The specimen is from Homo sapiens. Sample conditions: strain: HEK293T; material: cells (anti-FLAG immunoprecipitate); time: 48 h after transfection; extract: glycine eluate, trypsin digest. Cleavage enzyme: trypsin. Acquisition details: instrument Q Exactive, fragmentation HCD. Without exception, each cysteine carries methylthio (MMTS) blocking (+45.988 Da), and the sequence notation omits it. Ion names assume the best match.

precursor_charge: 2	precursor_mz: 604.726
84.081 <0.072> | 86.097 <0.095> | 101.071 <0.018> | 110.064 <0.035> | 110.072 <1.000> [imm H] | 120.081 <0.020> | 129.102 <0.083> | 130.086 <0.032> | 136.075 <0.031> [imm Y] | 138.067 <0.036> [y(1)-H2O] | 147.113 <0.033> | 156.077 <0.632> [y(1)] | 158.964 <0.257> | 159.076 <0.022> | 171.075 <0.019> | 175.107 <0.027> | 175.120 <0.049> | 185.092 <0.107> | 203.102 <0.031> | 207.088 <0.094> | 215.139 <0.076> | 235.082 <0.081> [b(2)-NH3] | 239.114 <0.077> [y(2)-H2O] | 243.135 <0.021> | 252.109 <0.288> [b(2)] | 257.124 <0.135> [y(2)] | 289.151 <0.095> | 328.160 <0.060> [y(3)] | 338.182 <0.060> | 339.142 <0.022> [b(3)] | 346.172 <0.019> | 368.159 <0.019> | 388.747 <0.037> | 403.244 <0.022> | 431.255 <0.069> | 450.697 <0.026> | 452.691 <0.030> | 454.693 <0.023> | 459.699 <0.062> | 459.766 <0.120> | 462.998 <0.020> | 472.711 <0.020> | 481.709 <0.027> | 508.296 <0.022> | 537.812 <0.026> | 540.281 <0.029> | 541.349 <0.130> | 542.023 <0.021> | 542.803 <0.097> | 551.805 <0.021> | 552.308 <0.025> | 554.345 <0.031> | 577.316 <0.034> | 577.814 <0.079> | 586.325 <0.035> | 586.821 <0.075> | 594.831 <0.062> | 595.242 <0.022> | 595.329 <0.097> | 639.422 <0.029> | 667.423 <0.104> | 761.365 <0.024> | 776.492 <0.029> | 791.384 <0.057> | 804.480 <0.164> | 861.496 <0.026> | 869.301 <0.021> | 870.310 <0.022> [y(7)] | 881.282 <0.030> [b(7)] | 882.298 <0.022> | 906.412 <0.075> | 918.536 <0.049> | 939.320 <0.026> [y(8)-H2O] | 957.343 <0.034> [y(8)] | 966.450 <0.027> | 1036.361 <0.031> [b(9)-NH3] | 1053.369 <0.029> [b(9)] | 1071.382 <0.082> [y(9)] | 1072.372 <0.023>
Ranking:
  HNSYTCEATH	0.99
Modifications: only the fixed ones
Calculated mass: 1207.4386 Da
Bonds covered: 6 of 9
Observed mass: 1207.437 Da
Cleavage: one end was not made by the enzyme
Residues the ladder does not order: Y4-E7